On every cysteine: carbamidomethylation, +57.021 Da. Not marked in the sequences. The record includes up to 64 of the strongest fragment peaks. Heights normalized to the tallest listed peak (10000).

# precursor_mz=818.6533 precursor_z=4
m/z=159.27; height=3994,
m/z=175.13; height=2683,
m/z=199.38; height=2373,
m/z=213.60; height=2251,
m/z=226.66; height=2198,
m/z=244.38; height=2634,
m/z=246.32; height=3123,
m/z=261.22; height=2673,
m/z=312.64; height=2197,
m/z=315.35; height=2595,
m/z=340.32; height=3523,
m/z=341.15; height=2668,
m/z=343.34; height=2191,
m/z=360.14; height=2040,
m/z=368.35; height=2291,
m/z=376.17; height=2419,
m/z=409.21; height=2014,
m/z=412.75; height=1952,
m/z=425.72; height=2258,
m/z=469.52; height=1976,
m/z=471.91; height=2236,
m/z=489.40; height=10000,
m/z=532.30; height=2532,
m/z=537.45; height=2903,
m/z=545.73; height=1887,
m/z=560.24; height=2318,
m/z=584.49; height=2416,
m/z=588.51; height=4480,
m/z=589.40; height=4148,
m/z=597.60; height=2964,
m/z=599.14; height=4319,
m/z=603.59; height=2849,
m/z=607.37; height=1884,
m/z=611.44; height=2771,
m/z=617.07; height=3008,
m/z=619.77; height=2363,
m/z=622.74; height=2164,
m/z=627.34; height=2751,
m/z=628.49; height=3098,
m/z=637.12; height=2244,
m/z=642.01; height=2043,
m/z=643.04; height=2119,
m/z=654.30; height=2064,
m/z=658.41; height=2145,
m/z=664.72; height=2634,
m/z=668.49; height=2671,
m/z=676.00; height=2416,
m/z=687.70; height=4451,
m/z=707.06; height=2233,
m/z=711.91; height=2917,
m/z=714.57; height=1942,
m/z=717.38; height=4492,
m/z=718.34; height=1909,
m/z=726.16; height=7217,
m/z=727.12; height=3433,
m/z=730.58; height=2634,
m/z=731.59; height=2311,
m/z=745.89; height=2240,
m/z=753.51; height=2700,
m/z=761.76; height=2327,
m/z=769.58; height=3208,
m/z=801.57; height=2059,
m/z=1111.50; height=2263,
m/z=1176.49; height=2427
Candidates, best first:
1. LNDHFPLVVWQTGSGTQTNMNVN(+0.98)EVISNR [long shot]
2. LNDHFPLVVWQTGSGTQTNMN(+0.98)VNEVISNR [long shot]
3. LNDHFPLVVWQTGSGTQTNMNVNEVISNR selected as M+1 [long shot]
4. LNDHFPLVVWQTGSGTQTN(+0.98)MNVNEVISNR [long shot]
Fragment ions (first sequence):
| m/z | ion |
|---|---|
| 489.40 | y4 |
| 726.16 | b12^2 |
| 717.38 | y6 |
| 588.51 | y5 |
| 159.27 | immonium W |
| 611.44 | b10^2 |
| 627.34 | b5 |
| 175.13 | y1 |
| 1176.49 | y10 |
| 376.17 | y3 |
| 343.34 | b3 |
| 718.34 | y6 isotope |

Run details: The sample comes from Mus musculus. The digesting enzyme was trypsin. The measurements used Orbitrap Fusion Lumos as the mass spectrometer and HCD for fragmentation. Expect fragment mass errors of up to 0.5 m/z.